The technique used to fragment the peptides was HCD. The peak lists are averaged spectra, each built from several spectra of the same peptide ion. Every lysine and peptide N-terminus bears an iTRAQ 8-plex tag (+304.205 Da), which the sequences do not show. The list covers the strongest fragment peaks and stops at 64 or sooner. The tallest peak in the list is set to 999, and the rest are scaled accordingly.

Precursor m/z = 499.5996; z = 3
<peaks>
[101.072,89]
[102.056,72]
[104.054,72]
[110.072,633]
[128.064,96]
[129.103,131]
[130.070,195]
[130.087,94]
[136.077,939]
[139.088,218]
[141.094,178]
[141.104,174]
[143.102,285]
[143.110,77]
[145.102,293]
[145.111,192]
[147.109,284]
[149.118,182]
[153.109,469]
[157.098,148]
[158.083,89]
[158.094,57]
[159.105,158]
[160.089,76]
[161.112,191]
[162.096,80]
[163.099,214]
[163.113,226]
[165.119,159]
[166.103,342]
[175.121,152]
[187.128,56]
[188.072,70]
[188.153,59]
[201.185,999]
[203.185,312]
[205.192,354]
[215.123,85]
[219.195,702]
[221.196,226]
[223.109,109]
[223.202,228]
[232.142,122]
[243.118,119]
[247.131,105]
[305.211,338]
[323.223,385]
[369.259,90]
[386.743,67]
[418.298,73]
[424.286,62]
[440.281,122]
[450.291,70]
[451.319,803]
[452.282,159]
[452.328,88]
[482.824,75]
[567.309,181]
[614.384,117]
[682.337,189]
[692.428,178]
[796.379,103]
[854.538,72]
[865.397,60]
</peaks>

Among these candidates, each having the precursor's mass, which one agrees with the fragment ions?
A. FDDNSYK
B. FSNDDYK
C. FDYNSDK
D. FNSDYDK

The answer is A. The counts of b and y ions that match are 6 for A, 3 for B, 3 for C and 2 for D.

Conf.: confident
Identified fragments:
  136.077 Y immonium
  305.211 tag ion
  424.286 a1
  451.319 y1
  452.282 b1
  452.328 y1 M+1
  567.309 b2
  614.384 y2
  682.337 b3
  796.379 b4
  865.397 b5-H2O